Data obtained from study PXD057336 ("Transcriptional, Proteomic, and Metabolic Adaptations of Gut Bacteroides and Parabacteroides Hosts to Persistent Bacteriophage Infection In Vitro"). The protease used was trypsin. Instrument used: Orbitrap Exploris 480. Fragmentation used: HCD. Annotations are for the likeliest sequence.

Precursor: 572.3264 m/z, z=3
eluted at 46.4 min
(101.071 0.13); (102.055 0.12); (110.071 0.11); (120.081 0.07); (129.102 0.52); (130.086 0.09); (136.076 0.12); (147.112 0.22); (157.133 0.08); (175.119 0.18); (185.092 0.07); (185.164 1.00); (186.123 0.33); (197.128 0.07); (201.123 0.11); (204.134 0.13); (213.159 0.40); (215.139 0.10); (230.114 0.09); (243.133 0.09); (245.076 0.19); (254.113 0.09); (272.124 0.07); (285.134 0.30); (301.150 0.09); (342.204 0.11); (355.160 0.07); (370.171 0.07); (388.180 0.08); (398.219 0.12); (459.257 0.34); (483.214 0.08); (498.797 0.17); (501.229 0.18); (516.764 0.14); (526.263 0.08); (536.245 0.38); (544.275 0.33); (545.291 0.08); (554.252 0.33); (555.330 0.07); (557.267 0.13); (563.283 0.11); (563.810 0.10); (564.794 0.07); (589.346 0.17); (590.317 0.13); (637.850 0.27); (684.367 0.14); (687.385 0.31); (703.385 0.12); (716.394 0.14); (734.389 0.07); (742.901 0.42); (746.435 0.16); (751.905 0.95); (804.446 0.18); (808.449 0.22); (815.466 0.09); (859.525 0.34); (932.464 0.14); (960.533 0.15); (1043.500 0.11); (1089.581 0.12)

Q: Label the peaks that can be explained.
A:
- a2, 185.164
- y14++, 751.905
- y1-H2O, 129.102
- y14-H2O++, 742.901
- b2, 213.159
- y2-H2O, 186.123
- y13++, 687.385
- y12++, 637.850
- y1, 147.112
- y15++, 808.449
- y7, 804.446
- y9, 960.533
- y2, 204.134
- y5, 590.317
- y10, 1089.581
- E immonium, 102.055
- b8-NH3++, 398.219
- int. VT, 201.123
- b3, 342.204
- int. TI, 215.139
- y1-NH3, 130.086
- int. IE, 243.133
- y10++, 545.291
- int. TI-H2O, 197.128

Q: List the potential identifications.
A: VIEVGKEGVTIEKEGK (99%)